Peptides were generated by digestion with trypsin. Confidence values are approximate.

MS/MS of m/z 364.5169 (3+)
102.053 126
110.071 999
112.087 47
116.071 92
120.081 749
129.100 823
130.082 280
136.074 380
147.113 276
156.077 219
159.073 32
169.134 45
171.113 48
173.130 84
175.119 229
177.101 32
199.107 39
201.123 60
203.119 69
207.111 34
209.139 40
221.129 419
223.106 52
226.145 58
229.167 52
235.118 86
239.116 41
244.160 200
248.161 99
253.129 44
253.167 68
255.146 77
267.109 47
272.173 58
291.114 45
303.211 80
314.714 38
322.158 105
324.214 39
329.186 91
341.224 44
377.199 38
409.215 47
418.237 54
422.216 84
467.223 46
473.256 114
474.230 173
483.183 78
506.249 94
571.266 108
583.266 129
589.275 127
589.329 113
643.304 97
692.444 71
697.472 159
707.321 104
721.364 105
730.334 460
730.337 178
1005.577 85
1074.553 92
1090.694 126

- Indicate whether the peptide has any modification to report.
  No, none to report.

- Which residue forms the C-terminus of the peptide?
  Lysine (K)

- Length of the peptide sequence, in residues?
  Peptide length = 9 residues.

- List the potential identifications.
  TFISHEETK
Conf.: 99%

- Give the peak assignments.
  110.071: immonium H, 116.071: y2-NH3++, 120.081: immonium F, 147.113: y1, 221.129: a2, 248.161: y2, 322.158: y5++, 377.199: y3, 422.216: y7++, 467.223: ISHE internal, 483.183: SHEE internal, 506.249: y4, 643.304: y5, 730.337: y6

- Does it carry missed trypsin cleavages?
  The peptide contains none.

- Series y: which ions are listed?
  y1, y2, y3, y4, y5, y6 and y7.

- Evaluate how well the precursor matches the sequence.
  Calculation gives m/z 364.5171, hence an error of -0.6 ppm.